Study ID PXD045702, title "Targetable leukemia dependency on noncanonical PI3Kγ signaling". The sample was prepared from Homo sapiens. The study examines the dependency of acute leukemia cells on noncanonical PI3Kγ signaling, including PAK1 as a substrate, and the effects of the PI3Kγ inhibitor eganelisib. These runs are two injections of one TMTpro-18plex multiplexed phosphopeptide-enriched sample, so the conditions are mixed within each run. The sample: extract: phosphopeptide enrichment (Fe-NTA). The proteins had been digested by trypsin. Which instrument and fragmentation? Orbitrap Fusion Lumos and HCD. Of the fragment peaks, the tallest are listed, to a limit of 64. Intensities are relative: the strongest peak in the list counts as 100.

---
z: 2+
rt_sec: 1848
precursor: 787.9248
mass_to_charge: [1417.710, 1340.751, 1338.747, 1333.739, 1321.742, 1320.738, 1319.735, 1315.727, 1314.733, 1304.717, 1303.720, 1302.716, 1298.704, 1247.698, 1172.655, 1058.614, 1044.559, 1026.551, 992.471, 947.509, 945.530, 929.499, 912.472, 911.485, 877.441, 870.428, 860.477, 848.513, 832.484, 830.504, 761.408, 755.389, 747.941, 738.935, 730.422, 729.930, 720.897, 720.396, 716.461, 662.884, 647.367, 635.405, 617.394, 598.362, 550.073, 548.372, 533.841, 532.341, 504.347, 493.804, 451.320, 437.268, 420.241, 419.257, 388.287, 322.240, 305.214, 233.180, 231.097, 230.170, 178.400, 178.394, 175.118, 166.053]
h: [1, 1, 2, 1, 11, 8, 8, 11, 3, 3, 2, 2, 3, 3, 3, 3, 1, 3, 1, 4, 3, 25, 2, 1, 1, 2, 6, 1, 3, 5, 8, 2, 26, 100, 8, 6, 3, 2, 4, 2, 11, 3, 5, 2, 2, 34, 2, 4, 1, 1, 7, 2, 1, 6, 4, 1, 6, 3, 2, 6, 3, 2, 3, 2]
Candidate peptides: {"[TMTpro]-NLDNVS[Phospho]PK[TMTpro]": "99%"}
Modified residues: a TMTpro tag on the N-terminus, phosphorylation on S6 and a TMTpro tag on K8 | Formula: C53[13C]14H114N13[15N]4O23P | Precursor error: -0.7 ppm | Share of listed intensity explained: 59% | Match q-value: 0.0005 | Protein: Double-stranded RNA-specific editase 1 (ADARB1, P78563) | Location: 21-28 | Species: Homo sapiens | Measured neutral mass: 1573.835 Da | Order not fixed by the main ion series: none
Assigned peaks: 305.214 intact tag, 419.257 b1, 451.320 y1, 504.347 a2, 532.341 b2, 548.372 y2, 617.394 y3-H3PO4, 647.367 b3, 716.461 y4-H3PO4, 738.935 parent-H3PO4 2+, 761.408 b4, 830.504 y5-H3PO4, 832.484 a5, 860.477 b5, 929.499 b6-H3PO4, 945.530 y6-H3PO4, 1026.551 b7-H3PO4, 1058.614 y7-H3PO4